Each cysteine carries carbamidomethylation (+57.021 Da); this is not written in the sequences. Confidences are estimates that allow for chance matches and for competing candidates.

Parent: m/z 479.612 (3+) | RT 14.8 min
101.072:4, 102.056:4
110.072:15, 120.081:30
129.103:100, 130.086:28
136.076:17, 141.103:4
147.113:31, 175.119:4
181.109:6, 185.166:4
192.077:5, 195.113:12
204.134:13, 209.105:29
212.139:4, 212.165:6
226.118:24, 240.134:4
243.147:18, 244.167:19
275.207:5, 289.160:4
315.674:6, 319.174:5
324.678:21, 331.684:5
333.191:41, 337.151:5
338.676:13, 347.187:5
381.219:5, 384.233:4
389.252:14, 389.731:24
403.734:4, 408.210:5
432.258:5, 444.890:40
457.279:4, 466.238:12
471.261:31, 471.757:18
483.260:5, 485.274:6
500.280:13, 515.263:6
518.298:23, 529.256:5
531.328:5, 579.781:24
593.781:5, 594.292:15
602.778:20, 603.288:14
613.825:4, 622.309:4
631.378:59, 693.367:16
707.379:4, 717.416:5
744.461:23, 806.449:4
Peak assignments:
y1-H2O 129.103
y5 631.378
y1 147.113
b2 209.105
y1-NH3 130.086
y6 744.461
y4 518.298
b6 693.367
Imm-H 110.072
b5 594.292
y3 389.252
b6-NH3++ 338.676
y4-H2O 500.280
b4 466.238
int(KEQV) 485.274
a2 181.109
y2 275.207
b6++ 347.187
Imm-Q 101.072
b7 806.449
Imm-E 102.056
b7++ 403.734
Top candidate: AHKEQVIIENKK 99%
Modified residues: none
Calculated mass: 1435.8147 Da
Explained intensity: 47%
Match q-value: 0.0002
Order not fixed by the main ion series: A1-H2, K3-E4

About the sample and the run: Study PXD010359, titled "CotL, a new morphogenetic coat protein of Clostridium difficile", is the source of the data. The sample originates from Clostridioides difficile 630. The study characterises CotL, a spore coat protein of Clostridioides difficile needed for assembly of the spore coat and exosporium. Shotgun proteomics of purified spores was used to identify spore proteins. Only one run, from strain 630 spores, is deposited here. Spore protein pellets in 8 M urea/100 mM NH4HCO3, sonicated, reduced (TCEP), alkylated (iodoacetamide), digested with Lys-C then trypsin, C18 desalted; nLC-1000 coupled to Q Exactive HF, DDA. The enzyme used for digestion was trypsin. Measured on Q Exactive HF (HCD).